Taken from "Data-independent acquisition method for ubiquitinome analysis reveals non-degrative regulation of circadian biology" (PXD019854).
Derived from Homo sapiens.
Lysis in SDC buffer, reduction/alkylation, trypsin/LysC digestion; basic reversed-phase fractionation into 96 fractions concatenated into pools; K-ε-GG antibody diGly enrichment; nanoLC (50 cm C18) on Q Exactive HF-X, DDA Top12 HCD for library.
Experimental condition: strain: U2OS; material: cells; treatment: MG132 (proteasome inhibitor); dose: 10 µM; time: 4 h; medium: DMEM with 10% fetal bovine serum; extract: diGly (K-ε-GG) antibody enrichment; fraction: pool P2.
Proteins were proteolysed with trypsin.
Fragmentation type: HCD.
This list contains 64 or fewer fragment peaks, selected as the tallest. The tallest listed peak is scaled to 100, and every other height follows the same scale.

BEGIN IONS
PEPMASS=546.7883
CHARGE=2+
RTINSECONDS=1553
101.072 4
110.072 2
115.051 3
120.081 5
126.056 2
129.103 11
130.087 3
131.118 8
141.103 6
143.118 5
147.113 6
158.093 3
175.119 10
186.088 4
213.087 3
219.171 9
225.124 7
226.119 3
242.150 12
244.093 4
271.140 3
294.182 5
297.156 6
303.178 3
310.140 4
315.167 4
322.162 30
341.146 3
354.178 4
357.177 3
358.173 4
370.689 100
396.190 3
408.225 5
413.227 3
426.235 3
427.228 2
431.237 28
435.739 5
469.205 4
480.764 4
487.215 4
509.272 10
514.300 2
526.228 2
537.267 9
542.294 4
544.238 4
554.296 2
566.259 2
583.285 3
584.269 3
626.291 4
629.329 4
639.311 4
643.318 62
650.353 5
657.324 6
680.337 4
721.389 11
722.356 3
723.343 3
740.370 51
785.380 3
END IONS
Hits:
#1 EK[GG]ALENFK (prob. 90%)
Modified residues: a diglycine remnant of ubiquitin on K2
Formula: C48H77N13O16
Error: +0.8 ppm
Cleavages seen: 6 of 7
Source protein: Probable ATP-dependent RNA helicase DDX43 (DDX43, Q9NXZ2)
Position in protein: 527-534
Protein's organism: Homo sapiens
Observed mass: 1091.562 Da
Labelled peaks: 147.113 (y1), 294.182 (y2), 408.225 (y3), 537.267 (y4), 650.353 (y5), 721.389 (y6), 129.103 (y1-H2O), 130.087 (y1-NH3), 354.178 (b2-H2O), 120.081 (imm(F))